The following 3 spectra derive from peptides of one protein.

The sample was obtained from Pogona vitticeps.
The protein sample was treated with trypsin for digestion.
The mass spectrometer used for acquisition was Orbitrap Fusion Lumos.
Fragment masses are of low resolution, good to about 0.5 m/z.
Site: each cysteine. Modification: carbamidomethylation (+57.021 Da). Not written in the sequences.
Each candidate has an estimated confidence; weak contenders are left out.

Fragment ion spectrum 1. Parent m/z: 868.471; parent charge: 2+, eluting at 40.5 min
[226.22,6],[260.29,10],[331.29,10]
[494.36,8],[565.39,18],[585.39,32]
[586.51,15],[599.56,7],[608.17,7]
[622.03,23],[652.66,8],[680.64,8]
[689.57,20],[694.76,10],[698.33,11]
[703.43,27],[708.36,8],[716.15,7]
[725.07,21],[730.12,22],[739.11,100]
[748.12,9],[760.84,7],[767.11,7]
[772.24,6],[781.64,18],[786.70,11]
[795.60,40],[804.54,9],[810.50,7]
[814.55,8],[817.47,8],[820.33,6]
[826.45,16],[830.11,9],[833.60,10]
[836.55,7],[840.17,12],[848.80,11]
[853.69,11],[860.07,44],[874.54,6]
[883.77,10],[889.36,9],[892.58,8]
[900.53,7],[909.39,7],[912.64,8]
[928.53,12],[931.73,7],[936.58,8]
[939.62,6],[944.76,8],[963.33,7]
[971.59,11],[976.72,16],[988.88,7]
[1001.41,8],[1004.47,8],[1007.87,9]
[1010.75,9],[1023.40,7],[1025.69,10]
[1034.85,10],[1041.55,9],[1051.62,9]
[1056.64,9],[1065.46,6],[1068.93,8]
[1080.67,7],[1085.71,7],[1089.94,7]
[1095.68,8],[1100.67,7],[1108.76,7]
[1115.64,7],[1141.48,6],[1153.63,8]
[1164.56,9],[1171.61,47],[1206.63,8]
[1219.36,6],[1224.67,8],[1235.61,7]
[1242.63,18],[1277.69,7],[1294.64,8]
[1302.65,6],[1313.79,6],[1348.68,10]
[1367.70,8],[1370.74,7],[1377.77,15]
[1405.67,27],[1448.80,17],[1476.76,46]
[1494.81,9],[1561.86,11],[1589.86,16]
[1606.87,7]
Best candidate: KLSISRENQDAYAIK
Posterior probability: 99%
Other candidates: n/a
Assigned peaks: [(260.29, "y2"), (331.29, "y3"), (494.36, "y4"), (565.39, "y5"), (622.03, "b11^2"), (703.43, "b12^2"), (739.11, "b13^2 or y13-H2O^2"), (748.12, "y13^2"), (795.60, "b14^2 or y14-H2O^2"), (804.54, "y14^2"), (814.55, "b7"), (900.53, "a8"), (928.53, "b8"), (1051.62, "y9"), (1056.64, "b9"), (1153.63, "b10-H2O"), (1171.61, "b10"), (1224.67, "b11-H2O"), (1242.63, "b11"), (1277.69, "y11-NH3"), (1294.64, "y11"), (1377.77, "a12"), (1405.67, "b12"), (1448.80, "a13"), (1476.76, "b13"), (1494.81, "y13"), (1561.86, "a14"), (1589.86, "b14")]

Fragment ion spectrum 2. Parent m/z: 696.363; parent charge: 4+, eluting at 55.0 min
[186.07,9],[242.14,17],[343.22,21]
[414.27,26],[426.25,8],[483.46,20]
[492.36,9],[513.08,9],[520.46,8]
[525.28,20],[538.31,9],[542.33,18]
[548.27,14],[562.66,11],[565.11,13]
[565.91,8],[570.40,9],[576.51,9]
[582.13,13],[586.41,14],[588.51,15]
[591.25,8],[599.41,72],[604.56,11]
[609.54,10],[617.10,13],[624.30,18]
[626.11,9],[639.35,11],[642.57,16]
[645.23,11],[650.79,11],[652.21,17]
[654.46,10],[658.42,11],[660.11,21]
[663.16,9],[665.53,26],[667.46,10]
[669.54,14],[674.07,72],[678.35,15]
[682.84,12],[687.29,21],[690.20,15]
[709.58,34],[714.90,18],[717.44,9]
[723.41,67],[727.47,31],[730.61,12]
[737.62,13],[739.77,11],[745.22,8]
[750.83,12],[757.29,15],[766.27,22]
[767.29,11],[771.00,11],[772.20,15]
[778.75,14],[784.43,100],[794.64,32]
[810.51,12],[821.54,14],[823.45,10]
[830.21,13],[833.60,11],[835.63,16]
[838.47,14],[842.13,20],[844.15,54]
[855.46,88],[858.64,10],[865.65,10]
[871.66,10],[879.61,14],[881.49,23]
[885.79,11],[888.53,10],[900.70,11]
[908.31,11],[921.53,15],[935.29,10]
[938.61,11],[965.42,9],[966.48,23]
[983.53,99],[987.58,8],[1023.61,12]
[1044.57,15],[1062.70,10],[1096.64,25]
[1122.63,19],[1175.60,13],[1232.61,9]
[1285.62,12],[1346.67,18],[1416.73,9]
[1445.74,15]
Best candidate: AGIPAQEVKEVYMGNVIQAGQGQAPAR
Posterior probability: 99%
Other candidates: n/a
Assigned peaks: [(242.14, "b3"), (343.22, "y3"), (414.27, "y4"), (525.28, "y5-NH3"), (538.31, "b6"), (542.33, "y5"), (599.41, "y6"), (639.35, "a7"), (727.47, "y7"), (737.62, "b14^2"), (784.43, "y8"), (794.64, "b15^2"), (838.47, "y9-NH3"), (844.15, "b16^2"), (855.46, "y9"), (900.70, "b17^2"), (966.48, "y10-NH3"), (983.53, "y10"), (1023.61, "b10"), (1096.64, "y11"), (1122.63, "b11"), (1285.62, "b12"), (1416.73, "b13")]

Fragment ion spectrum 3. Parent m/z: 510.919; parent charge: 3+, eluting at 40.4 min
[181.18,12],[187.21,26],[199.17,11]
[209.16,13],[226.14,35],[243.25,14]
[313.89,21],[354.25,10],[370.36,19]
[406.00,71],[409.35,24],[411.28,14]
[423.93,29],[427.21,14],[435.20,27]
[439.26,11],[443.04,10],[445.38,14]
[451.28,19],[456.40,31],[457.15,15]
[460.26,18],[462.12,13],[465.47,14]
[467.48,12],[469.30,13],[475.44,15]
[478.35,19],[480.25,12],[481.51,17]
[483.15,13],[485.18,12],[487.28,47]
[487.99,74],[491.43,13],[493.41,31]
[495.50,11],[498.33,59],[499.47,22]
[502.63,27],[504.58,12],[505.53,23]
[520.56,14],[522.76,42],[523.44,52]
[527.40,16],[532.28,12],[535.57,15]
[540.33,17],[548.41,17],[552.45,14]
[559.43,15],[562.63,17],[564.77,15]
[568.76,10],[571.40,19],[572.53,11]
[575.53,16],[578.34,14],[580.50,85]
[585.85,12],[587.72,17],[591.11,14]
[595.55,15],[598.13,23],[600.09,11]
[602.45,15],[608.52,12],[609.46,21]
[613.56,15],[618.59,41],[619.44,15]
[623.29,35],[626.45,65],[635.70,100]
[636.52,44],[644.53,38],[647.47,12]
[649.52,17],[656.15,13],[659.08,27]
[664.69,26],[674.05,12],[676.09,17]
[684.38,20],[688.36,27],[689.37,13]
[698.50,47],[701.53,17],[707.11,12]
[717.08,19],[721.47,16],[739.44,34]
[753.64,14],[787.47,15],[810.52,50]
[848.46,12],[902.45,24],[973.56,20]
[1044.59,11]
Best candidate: ENQDAYAIKSYTK
Posterior probability: 99%
Other candidates: n/a
Assigned peaks: [(226.14, "b2-H2O"), (354.25, "b3-H2O"), (370.36, "y6^2"), (406.00, "y7^2"), (411.28, "y3"), (487.28, "b4"), (498.33, "y4"), (499.47, "y4 isotope"), (522.76, "y9^2"), (580.50, "y10^2"), (626.45, "y5"), (644.53, "y11^2"), (701.53, "y12^2"), (739.44, "y6"), (810.52, "y7"), (973.56, "y8"), (1044.59, "y9")]

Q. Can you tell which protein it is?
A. acetyl-CoA C-acetyltransferase (ACAT1, A0A6J0UHU2).

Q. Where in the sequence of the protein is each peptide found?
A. AGIPAQEVKEVYMGNVIQAGQGQAPAR (68-94), KLSISRENQDAYAIK (192-206), ENQDAYAIKSYTK (198-210).

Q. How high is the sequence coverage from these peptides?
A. The sequence coverage is 46 of 416 residues, equal to 11%.